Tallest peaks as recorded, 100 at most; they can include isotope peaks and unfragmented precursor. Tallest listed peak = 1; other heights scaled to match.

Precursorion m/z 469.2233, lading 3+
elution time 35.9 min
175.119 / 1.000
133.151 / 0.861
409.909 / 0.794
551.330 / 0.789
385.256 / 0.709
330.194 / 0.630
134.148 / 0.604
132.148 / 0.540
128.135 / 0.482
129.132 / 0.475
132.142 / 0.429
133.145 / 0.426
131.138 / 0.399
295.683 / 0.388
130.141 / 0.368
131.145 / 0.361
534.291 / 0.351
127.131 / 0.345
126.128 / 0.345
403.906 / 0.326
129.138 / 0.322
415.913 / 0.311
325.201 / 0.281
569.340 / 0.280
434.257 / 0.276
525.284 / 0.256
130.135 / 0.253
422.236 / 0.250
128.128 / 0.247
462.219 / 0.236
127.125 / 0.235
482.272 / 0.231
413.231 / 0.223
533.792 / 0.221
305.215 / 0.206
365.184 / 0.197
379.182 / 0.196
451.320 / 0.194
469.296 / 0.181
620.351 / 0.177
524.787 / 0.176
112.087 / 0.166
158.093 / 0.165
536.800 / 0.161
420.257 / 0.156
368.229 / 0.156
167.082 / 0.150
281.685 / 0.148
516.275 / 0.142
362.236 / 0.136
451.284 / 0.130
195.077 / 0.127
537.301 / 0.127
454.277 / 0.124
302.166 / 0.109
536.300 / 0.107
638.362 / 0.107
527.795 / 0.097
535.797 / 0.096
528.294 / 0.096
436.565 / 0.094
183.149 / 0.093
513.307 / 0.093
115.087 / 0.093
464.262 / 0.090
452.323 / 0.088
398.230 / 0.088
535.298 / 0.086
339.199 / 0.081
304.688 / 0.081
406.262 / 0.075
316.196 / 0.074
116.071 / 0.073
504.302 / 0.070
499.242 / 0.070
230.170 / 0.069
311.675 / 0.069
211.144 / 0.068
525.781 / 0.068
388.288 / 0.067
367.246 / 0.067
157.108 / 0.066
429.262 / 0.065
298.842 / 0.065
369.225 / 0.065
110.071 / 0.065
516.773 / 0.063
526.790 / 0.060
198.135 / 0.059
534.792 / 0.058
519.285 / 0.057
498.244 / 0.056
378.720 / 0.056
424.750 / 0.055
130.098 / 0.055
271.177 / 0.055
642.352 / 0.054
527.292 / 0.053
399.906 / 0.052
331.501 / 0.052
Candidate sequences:
1. [TMTpro]-ERS[Phospho]PS[Phospho]PLR 0.99
Calculated monoisotopic mass: 1404.6488 Da | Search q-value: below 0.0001 | Protein: Calcium-regulated heat-stable protein 1 (CARHSP1, Q9Y2V2) | Organism: Homo sapiens | Measured neutral mass: 1404.648 Da | Order not fixed by the main ion series: P4-S5, P6-L7
Peak identities: {"112.087": "Imm-R-NH3", "126.128": "reporter ion", "127.125": "reporter ion", "127.131": "reporter ion", "128.128": "reporter ion", "128.135": "reporter ion", "129.132": "reporter ion", "129.138": "reporter ion", "130.135": "reporter ion", "130.141": "reporter ion", "131.138": "reporter ion", "131.145": "reporter ion", "132.142": "reporter ion", "132.148": "reporter ion", "133.145": "reporter ion", "133.151": "reporter ion", "134.148": "reporter ion", "157.108": "y1-H2O", "158.093": "y1-NH3", "175.119": "y1", "271.177": "y2-NH3", "295.683": "b2^2", "305.215": "tag ion", "330.194": "b3-H3PO4^2", "367.246": "y3-H2O", "368.229": "y3-NH3", "378.720": "b4-H3PO4^2", "379.182": "b3^2", "385.256": "y3", "406.262": "a1", "434.257": "b1", "436.565": "precursor-H3PO4^3", "454.277": "y4-H3PO4", "462.219": "b5-H3PO4^2", "551.330": "y5-H3PO4"}

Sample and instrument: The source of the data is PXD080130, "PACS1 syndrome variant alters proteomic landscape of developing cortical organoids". The sample is from Homo sapiens. Organoids were sonicated and digested with trypsin on S-Traps, then labelled in five TMTpro 16-plexes with a pooled reference channel. Peptides were split for high-pH reverse-phase fractionation (8 fractions) and Fe-NTA phosphopeptide enrichment (5 fractions), then analysed on an Orbitrap Fusion Lumos. Sample details: material: cortical organoids. The proteins underwent trypsin digestion. Recorded with HCD fragmentation (instrument: Orbitrap Fusion Lumos).